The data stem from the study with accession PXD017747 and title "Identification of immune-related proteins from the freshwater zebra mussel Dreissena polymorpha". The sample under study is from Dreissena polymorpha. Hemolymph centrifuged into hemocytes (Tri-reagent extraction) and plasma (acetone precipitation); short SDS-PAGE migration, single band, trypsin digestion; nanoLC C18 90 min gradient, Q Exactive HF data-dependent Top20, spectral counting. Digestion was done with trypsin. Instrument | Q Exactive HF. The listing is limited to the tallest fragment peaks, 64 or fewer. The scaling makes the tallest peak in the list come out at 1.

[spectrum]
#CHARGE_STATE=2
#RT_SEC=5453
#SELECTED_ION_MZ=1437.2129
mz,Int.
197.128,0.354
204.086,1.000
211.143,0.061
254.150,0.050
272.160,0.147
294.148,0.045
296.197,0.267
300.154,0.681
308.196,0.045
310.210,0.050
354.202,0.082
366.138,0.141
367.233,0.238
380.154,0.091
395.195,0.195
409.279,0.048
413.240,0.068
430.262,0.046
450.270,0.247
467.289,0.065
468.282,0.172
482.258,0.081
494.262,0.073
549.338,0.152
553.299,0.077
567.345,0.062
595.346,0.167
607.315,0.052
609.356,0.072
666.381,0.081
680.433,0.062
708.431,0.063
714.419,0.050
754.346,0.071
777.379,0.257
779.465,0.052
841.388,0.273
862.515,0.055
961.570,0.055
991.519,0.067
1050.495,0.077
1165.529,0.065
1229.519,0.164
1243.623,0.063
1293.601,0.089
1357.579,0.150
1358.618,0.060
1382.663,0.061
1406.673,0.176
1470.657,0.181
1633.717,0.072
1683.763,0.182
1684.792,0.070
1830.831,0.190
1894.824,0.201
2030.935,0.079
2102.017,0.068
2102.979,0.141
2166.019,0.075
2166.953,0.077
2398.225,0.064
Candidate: GEILPVVATVFNYLQDC(+57.02)ISMEVTM(+15.99)K, 0.99
Monoisotopic mass: 2872.4061 Da
Mass error: +1.8 ppm
Matched intensity: 53%
Bond coverage: 15 of 24
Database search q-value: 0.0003
Interpreted peaks: a3 (272.160), y2 (294.148), internal PVV (296.197), b3 (300.154), internal LPV (310.210), internal PVVA (367.233), y3 (395.195), internal LPVV (409.279), b4 (413.240), internal PVVAT (468.282), y4 (494.262), internal PVVATV (567.345), b6 (609.356), a7 (680.433), b7 (708.431), y6 (754.346), y7-CH4SO (777.379), b8 (779.465), y7 (841.388), b9-H2O (862.515), b10-H2O (961.570), y9-CH4SO (1050.495), y10-CH4SO (1165.529), y10 (1229.519), y11 (1357.579), y12 (1470.657), y13 (1633.717), y14-CH4SO (1683.763), y15-CH4SO (1830.831), y15 (1894.824), y18 (2166.019)